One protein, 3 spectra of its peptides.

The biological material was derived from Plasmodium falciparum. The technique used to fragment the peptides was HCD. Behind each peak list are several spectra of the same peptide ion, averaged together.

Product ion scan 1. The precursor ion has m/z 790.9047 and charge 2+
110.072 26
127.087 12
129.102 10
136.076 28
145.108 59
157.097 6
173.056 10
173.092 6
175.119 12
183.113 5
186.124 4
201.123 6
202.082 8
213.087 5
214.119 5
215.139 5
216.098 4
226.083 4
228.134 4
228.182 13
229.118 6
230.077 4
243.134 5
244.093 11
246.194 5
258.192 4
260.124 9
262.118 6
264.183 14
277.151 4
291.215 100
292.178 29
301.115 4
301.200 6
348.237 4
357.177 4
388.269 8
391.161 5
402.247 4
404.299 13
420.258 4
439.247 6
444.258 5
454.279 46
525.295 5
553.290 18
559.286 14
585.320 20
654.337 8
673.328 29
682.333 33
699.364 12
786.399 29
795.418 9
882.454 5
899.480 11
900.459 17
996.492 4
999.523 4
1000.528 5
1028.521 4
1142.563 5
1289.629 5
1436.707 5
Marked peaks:
y(1): 291.215
y(2): 454.279
y(3): 585.320
y(4): 699.364
y(5): 786.399
y(6): 899.480
y(7): 1028.521
y(8): 1142.563
y(9): 1289.629
b(1): 292.178
b(2): 439.247
b(3): 553.290
b(4): 682.333
b(5): 795.418
b(6): 882.454
b(7): 996.492
a(1): 264.183
a(3): 525.295
a(4): 654.337
int LS-H2O: 183.113
int LS: 201.123
int SN: 202.082
int EL-CO: 215.139
int NE-CO: 216.098
int NE-H2O: 226.083
int EL: 243.134
int NE: 244.093
int FN: 262.118
int NEL: 357.177
int FNE: 391.161
Y immonium: 136.076
tag ion: 145.108
Best hit: (itraq4)-FFNELSNMYK(itraq4) 99%

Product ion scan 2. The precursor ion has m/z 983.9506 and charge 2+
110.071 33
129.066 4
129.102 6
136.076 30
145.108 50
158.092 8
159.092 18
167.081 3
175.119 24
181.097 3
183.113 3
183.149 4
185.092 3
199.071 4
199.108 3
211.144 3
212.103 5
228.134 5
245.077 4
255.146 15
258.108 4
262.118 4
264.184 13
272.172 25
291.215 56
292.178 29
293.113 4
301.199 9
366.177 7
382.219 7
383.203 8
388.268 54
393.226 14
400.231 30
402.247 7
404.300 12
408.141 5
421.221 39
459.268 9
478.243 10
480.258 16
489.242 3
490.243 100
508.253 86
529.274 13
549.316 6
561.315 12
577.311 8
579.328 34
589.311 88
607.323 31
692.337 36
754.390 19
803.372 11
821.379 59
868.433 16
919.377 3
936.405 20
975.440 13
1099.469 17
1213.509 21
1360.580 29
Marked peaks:
y(1): 175.119
y(2): 272.172
y(3): 400.231
y(4): 529.274
y(5): 692.337
y(6): 821.379
y(7): 936.405
y(8): 1099.469
y(9): 1213.509
y(10): 1360.580
b(1): 292.178
b(2): 421.221
b(3): 508.253
b(4): 607.323
b(5): 754.390
b(6): 868.433
y(1)-NH3: 158.092
y(2)-NH3: 255.146
y(3)-H2O: 382.219
y(3)-NH3: 383.203
y(6)-H2O: 803.372
y(7)-NH3: 919.377
b(3)-H2O: 490.243
b(4)-H2O: 589.311
a(1): 264.184
a(2): 393.226
a(3): 480.258
a(4): 579.328
precursor-NH3++: 975.440
int DE: 245.077
int EQ: 258.108
int FN: 262.118
int EY: 293.113
int YDE: 408.141
Y immonium: 136.076
tag ion: 145.108
Best hit: (itraq4)-FESVFNYDEYEQPR 99%

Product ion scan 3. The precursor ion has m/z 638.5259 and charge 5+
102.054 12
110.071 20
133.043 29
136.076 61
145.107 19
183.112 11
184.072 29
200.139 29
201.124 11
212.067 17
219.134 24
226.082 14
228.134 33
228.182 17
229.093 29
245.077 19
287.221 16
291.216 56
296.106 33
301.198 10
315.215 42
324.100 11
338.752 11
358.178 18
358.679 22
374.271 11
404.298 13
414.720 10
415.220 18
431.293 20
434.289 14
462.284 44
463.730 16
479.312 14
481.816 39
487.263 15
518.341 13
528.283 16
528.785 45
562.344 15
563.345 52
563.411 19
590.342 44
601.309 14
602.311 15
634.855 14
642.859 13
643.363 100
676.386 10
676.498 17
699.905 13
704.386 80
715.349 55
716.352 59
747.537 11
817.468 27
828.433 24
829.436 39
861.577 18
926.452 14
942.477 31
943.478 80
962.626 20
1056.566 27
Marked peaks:
y(1): 291.216
y(2): 563.411
y(3): 676.498
y(3)++: 338.752
y(4): 747.537
y(4)++: 374.271
y(5): 861.577
y(5)++: 431.293
y(6): 962.626
y(6)++: 481.816
y(7)++: 563.345
y(8)++: 643.363
y(9)++: 699.905
y(16)+++: 715.349
b(2): 315.215
b(3): 462.284
b(4): 590.342
b(5): 704.386
b(6): 817.468
y(8)-NH3++: 634.855
a(2): 287.221
a(3): 434.289
a(4): 562.344
a(5): 676.386
int NI-CO: 200.139
int NI: 228.134
int NN: 229.093
int DE: 245.077
int C(cam)Y-CO: 296.106
int C(cam)Y: 324.100
E immonium: 102.054
C(cam) immonium: 133.043
Y immonium: 136.076
tag ion: 145.107
Best hit: (itraq4)-GIFQNINNNNEGSDEIC(cam)YTNALK(itraq4)K(itraq4) 99%

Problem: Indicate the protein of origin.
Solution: Protein SEY1 homolog (SEY1, Q8ILT5).

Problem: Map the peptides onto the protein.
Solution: FFNELSNMYK (399-408), GIFQNINNNNEGSDEICYTNALKK (667-690), FESVFNYDEYEQPR (752-765).

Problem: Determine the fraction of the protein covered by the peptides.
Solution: 48 of its 937 residues (5%).